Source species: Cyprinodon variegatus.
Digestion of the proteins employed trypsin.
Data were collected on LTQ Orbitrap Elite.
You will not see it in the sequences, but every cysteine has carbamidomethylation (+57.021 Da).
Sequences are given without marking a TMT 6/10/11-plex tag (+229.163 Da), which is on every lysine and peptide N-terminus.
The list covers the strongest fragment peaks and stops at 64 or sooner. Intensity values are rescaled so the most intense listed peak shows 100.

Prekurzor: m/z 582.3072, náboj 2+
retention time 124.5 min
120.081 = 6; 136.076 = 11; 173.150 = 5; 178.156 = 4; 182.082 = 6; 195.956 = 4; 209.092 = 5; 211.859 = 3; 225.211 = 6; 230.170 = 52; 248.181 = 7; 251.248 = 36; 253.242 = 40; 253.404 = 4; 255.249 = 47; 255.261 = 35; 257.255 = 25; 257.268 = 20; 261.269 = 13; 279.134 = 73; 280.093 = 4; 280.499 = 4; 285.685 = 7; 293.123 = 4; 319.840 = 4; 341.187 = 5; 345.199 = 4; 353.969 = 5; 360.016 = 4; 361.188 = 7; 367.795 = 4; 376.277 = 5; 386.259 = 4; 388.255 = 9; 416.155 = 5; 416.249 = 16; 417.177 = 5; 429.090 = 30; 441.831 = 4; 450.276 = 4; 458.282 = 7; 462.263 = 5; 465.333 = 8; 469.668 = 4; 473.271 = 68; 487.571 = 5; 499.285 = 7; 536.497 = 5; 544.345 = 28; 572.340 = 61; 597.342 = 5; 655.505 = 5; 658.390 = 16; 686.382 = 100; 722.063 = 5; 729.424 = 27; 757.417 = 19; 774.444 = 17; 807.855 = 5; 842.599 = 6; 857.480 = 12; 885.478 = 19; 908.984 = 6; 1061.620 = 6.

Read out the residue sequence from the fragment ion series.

For precursor m/z 582.3072 and charge 2+: neutral mass 1162.600 Da.

The b series goes from the N-terminus, and its starting value is a proton (1.007):
b1 416.249: +415.242 = W with the terminal +229.16
b2 473.271: +57.022 = G
b3 572.340: +99.069 = V
b4 686.382: +114.042 = N
b5 757.417: +71.035 = A
b6 885.478: +128.061 = Q
Remaining mass between the last b ion and MH+ - H2O: 260.12 = possibly L/I + M(+15.99), or P + Y (order not shown)

Combined: WGVNAQ[260.12]. These steps give only the mass of each gap.

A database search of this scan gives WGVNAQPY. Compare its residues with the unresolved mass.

PY weighs 260.116, for the gap of 260.12.
Whole peptide: calculated 1162.597 Da, measured 1162.600.

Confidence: almost certain
Peak assignments: 136.076 = imm(Y) | 182.082 = y1 | 230.170 = whole tag | 279.134 = y2 | 388.255 = a1 | 416.249 = b1 | 473.271 = b2 | 544.345 = a3 | 572.340 = b3 | 658.390 = a4 | 686.382 = b4 | 729.424 = a5 | 757.417 = b5 | 857.480 = a6 | 885.478 = b6